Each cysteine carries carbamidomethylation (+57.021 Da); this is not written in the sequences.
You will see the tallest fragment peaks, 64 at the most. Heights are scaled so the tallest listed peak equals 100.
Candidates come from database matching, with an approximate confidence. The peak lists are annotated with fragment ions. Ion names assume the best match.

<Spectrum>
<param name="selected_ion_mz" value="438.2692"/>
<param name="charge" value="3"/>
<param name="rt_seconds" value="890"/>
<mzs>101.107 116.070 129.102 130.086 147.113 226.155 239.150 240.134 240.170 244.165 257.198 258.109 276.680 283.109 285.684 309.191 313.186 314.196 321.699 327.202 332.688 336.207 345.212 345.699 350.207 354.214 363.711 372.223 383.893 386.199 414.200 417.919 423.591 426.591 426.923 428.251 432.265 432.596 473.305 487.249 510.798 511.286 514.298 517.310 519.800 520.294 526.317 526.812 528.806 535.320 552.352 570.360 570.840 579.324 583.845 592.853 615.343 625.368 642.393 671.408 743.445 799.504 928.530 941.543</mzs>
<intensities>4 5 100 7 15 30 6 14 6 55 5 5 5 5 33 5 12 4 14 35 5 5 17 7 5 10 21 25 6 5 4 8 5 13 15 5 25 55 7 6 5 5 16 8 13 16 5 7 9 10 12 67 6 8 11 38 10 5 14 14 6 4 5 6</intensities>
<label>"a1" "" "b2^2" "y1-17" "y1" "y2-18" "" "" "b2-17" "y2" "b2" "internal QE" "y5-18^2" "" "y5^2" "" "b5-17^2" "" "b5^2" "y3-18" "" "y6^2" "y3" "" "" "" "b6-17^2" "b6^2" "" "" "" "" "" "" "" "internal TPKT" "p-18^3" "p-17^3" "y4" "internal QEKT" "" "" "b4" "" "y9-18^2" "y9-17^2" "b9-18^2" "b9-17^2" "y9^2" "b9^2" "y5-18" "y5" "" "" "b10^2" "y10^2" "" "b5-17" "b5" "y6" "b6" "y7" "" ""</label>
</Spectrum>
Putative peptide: KKQEKTPKTPK
Confidence in the match: confident
Elemental formula: C58H105N17O17 | Monoisotopic mass: 1311.7874 Da | Intensity explained: 81% | Species: Homo sapiens | Measured neutral mass: 1311.786 Da | Order not shown by the fragments: Q3-E4

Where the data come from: The sample material stems from Homo sapiens. The spectra were recorded with HCD fragmentation.